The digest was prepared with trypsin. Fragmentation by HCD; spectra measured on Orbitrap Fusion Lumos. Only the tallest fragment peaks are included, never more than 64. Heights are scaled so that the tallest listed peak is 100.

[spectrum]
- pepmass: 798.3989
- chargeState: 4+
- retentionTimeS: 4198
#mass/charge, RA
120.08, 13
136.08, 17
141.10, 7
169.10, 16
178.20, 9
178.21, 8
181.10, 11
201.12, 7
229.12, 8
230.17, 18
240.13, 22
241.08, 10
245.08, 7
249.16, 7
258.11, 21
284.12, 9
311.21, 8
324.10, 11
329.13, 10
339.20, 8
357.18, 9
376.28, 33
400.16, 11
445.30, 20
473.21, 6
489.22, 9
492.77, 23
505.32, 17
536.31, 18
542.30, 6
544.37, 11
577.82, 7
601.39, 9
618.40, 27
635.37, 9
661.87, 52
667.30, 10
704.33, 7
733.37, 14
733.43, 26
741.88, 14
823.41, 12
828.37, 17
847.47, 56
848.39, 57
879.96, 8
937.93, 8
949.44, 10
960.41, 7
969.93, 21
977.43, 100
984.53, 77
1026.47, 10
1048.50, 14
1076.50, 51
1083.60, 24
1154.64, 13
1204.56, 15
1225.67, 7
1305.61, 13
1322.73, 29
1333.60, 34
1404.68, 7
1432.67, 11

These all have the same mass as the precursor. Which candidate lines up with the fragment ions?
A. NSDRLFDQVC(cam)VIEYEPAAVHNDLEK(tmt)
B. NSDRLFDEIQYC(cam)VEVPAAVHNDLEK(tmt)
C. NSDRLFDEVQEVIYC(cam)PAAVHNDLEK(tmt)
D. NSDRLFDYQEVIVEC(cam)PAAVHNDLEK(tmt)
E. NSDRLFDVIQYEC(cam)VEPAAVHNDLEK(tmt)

The answer is NSDRLFDEVQEVIYC(cam)PAAVHNDLEK(tmt), option C.

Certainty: 0.99
Annotated peaks:
  120.08 imm(F)
  136.08 imm(Y)
  141.10 internal PA-28
  169.10 internal PA
  201.12 internal EV-28
  229.12 internal EV
  230.17 tag ion
  240.13 internal PAA
  245.08 internal DE
  258.11 internal QE
  324.10 internal YC(cam)
  329.13 internal C(cam)PA
  339.20 internal PAAV
  357.18 internal EVQ
  376.28 y1
  400.16 internal C(cam)PAA
  473.21 b4
  489.22 b8(2+)
  492.77 y6(2+)
  505.32 y2
  542.30 y7(2+)
  577.82 y8(2+)
  618.40 y3
  661.87 y10(2+)
  667.30 b11(2+)
  733.37 b6
  733.43 y4
  741.88 y11(2+)
  823.41 y12(2+)
  847.47 y5
  848.39 b7
  879.96 y13(2+)
  949.44 a8
  960.41 b8-17
  977.43 b8
  984.53 y6
  1048.50 a9
  1076.50 b9
  1083.60 y7
  1154.64 y8
  1204.56 b10
  1225.67 y9
  1305.61 a11
  1322.73 y10
  1333.60 b11
  1404.68 a12
  1432.67 b12